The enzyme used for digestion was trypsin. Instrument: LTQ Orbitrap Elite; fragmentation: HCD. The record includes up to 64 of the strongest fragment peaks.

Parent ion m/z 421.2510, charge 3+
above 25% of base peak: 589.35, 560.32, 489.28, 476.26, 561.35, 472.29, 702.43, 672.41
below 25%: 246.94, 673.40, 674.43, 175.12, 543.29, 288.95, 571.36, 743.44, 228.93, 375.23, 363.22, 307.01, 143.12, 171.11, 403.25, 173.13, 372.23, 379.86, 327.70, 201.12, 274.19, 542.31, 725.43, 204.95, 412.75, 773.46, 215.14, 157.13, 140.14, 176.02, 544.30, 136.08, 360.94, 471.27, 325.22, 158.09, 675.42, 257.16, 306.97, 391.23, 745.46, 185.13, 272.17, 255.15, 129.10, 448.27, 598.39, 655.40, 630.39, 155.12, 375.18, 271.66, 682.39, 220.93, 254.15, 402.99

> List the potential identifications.
RVYGLLANTVR
Chance of being right: 0.99

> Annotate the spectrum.
589.35 b(5); 560.32 y(5); 489.28 y(4); 476.26 b(4); 561.35 a(5); 702.43 b(6); 673.40 y(6); 175.12 y(1); 543.29 y(5)-NH3; 375.23 y(3); 143.12 internal GL-CO; 171.11 internal GL; 173.13 internal TV-CO; 201.12 internal TV; 274.19 y(2); 542.31 y(5)-H2O; 773.46 b(7); 157.13 internal LA-CO; 136.08 imm Y; 471.27 y(4)-H2O; 158.09 y(1)-NH3; 257.16 y(2)-NH3; 185.13 internal LA; 448.27 a(4); 655.40 y(6)-H2O; 271.66 y(5)-H2O²⁺

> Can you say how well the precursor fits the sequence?
Theoretical m/z = 421.2507, thus error = +0.7 ppm.

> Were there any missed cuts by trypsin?
1, after R1.